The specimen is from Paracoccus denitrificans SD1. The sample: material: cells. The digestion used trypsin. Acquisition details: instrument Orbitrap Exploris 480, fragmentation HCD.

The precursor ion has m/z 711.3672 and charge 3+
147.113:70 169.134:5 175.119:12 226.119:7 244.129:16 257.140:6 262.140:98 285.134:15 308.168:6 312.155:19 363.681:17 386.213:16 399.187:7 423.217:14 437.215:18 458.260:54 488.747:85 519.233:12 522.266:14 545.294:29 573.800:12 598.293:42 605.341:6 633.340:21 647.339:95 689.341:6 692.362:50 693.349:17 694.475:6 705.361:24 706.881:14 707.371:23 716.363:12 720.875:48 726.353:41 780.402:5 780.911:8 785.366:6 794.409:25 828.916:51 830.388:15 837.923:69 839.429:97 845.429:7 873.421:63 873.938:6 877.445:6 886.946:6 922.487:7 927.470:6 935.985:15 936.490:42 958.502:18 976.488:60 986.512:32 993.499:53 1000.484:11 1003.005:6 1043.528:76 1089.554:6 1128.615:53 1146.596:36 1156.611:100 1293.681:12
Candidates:
1) ASARPDQFIGIHFFSPVDK 99%
Modified residues: none; Calculated monoisotopic mass: 2131.0851 Da; Error: -2.5 ppm; Explained intensity: 85%; Cleavages seen: 13 of 18; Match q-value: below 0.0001; Protein match: 3-hydroxyacyl-CoA dehydrogenase (Pden_2871, A1B611); Protein positions: 447-465; Organism: Paracoccus denitrificans; Residues whose order the peaks leave open: A1-R4, P5-D6, P16-V17
Peaks accounted for:
147.113 70 y1
169.134 5 unassigned
175.119 12 unassigned
226.119 7 unassigned
244.129 16 y2-H2O
257.140 6 internal-HF-CO
262.140 98 y2
285.134 15 internal-HF
308.168 6 unassigned
312.155 19 internal-PVD
363.681 17 b7^2
386.213 16 b4
399.187 7 internal-SPVD
423.217 14 unassigned
437.215 18 b8^2
458.260 54 y4
488.747 85 y8^2
519.233 12 internal-HFFS
522.266 14 b10^2
545.294 29 y5
573.800 12 y10^2
598.293 42 b6
605.341 6 unassigned
633.340 21 unassigned
647.339 95 b12^2
689.341 6 unassigned
692.362 50 y6
693.349 17 unassigned
694.475 6 unassigned
705.361 24 p-H2O^3
706.881 14 unassigned
707.371 23 unassigned
716.363 12 unassigned
720.875 48 b13^2
726.353 41 b7
780.402 5 unassigned
780.911 8 unassigned
785.366 6 unassigned
794.409 25 b14^2
828.916 51 b15-H2O^2
830.388 15 unassigned
837.923 69 b15^2
839.429 97 y7
845.429 7 a8
873.421 63 b8
873.938 6 y15^2
877.445 6 b16-H2O^2
886.946 6 unassigned
922.487 7 unassigned
927.470 6 b17-NH3^2
935.985 15 b17^2
936.490 42 unassigned
958.502 18 unassigned
976.488 60 y8
986.512 32 b9
993.499 53 b18^2
1000.484 11 unassigned
1003.005 6 unassigned
1043.528 76 b10
1089.554 6 unassigned
1128.615 53 a11
1146.596 36 y10
1156.611 100 b11
1293.681 12 b12